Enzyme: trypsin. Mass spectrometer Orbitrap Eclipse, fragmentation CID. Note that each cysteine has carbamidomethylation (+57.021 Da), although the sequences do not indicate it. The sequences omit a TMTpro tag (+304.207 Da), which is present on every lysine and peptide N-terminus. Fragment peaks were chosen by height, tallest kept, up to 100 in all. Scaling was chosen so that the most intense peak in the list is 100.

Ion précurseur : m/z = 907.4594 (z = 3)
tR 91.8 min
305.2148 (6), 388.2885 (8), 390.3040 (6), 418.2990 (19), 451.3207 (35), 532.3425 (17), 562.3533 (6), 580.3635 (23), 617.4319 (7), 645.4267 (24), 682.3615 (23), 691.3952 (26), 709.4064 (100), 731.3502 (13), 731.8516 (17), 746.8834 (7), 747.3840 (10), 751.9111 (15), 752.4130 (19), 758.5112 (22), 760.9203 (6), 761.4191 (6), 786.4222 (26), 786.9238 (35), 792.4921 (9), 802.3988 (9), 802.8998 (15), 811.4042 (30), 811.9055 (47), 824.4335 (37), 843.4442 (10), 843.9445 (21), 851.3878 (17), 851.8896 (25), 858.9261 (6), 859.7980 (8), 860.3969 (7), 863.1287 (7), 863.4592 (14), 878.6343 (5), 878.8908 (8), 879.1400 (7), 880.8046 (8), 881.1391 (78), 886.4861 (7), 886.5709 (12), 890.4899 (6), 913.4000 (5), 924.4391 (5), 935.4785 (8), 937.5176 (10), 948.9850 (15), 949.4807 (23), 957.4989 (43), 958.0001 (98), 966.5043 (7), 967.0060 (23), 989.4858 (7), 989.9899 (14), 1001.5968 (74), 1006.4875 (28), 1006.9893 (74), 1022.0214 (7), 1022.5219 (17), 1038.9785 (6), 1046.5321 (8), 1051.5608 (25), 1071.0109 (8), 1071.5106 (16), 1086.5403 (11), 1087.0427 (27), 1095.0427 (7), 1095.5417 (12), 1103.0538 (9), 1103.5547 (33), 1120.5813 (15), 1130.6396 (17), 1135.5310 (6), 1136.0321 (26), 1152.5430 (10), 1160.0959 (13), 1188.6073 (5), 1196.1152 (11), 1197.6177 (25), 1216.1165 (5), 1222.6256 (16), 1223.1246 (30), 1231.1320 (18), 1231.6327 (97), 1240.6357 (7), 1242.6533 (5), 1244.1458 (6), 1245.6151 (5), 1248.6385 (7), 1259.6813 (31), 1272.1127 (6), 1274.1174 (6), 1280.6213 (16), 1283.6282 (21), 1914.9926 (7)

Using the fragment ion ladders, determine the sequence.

Neutral precursor mass: 2719.356 Da, from m/z 907.4594 at charge 3+.

The y ladder begins at 19.018 (water plus a proton) and is read from the C-terminus:
y1 451.3207: +432.3029 = K(+304.21)
y2 580.3635: +129.0428 = E
y3 709.4064: +129.0429 = E
y4 824.4335: +115.0271 = D
y5 937.5176: +113.0841 = L/I
y6 1051.5608: +114.0432 = N
How far from the last y ion to MH+? 1668.80 = a gap, left open

Series: b; read from: N-terminus; start: a proton (1.007):
b1 418.2990: +417.2917 = L/I with the terminal +304.21
b2 532.3425: +114.0435 = N
b3 645.4267: +113.0842 = L/I
b4 758.5112: +113.0845 = L/I
b5 886.5709: +128.0597 = Q
b6 1001.5968: +115.0259 = D
b7 1130.6396: +129.0428 = E
b8 1259.6813: +129.0417 = E

Joining the ladders at b 1259.6813 and y 1051.5608: 410.13 = a gap, left open

From these steps alone: LNLLQDEE(410.13 Da)NLDEEK. L stands for leucine or isoleucine, which have the same mass.

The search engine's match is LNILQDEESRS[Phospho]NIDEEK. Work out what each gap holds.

SRS[Phospho] accounts for the 410.13 gap (calc. 410.131).
Whole peptide: calculated 2719.356 Da, measured 2719.356.

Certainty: secure, 98%
Peaks accounted for: whole tag = 305.21; a1 = 390.30; b1 = 418.30; y1 = 451.32; b2 = 532.34; y2-H2O = 562.35; y2 = 580.36; a3 = 617.43; b3 = 645.43; y9-H3PO4++ = 682.36; y3-H2O = 691.40; y3 = 709.41; y9++ = 731.35; y9++ isotope = 731.85; y10-H3PO4++ = 746.88; y10-H3PO4++ isotope = 747.38; b10++ = 751.91; b10++ isotope = 752.41; b4 = 758.51; b11-H3PO4++ = 786.42; b11-H3PO4++ isotope = 786.92; y11-H3PO4++ = 811.40; y11-H3PO4++ isotope = 811.91; y4 = 824.43; b12-H3PO4++ = 843.44; y11-H2O++ = 851.39; y11-H2O++ isotope = 851.89; y11++ = 860.40; b5 = 886.57; y5 = 937.52; b14-H3PO4++ = 957.50; b14-H3PO4++ isotope = 958.00; y14-H3PO4++ = 989.49; y14-H3PO4++ isotope = 989.99; b6 = 1001.60; b14++ = 1006.49; b15-H3PO4++ = 1022.02; b15-H3PO4++ isotope = 1022.52; y6 = 1051.56; b15++ = 1071.01; b15++ isotope = 1071.51; b16-H3PO4++ = 1086.54; y16-H3PO4++ = 1103.05; y7-H3PO4 = 1120.58; b7 = 1130.64; b16++ = 1135.53; b8-NH3 = 1242.65; b8 = 1259.68